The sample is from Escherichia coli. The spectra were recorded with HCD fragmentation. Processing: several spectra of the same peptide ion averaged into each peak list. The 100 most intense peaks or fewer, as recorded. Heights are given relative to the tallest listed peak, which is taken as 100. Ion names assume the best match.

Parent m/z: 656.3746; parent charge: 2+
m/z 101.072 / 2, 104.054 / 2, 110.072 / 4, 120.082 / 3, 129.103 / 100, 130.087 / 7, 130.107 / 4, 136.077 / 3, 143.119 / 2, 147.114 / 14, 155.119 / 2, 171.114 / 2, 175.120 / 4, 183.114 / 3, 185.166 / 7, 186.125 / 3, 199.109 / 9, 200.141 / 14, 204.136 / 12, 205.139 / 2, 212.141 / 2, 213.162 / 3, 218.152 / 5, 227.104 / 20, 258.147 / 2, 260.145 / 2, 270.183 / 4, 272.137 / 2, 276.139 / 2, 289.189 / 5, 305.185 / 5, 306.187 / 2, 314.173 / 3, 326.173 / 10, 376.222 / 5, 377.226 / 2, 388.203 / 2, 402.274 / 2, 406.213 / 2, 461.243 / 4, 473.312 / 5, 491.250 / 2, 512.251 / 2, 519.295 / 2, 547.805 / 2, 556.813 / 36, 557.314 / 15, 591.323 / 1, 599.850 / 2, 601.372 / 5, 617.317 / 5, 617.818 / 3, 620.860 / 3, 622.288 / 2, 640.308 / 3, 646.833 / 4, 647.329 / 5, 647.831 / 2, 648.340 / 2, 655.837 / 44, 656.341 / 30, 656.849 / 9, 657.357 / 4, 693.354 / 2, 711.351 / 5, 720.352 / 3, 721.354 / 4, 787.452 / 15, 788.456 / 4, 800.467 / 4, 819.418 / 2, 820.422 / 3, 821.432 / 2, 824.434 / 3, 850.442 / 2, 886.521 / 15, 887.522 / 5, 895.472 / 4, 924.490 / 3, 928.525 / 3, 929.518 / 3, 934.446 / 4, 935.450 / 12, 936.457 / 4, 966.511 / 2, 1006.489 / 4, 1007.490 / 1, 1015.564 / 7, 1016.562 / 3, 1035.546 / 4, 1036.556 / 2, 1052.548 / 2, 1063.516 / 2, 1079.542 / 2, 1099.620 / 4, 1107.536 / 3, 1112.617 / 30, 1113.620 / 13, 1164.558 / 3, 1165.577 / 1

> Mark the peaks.
mz,ion
147.114,y1
218.152,y2
289.189,y3
402.274,y4
473.312,y5
601.372,y6
787.452,y7
886.521,y8
1015.564,y9
1112.617,y10
556.813,y10 2+
620.860,y11 2+
200.141,b2
547.805,b10 2+
129.103,y1-H2O
130.087,y1-NH3
183.114,b2-NH3
326.173,internal PEV
512.251,internal PEVW
640.308,internal PEVWQ
711.351,internal PEVWQA
101.072,imm. Q
130.107,y1-H2O 13C
557.314,y10 2+ 13C
788.456,y7 13C
887.522,y8 13C
1016.562,y9 13C
1113.620,y10 13C

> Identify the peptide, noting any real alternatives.
AKPEVWQALAAK
Confidence: confident
Competing matches: none close

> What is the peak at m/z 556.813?
Peak at m/z 556.813, assigned y10 2+: the last 10 residues (PEVWQALAAK), charge 2+.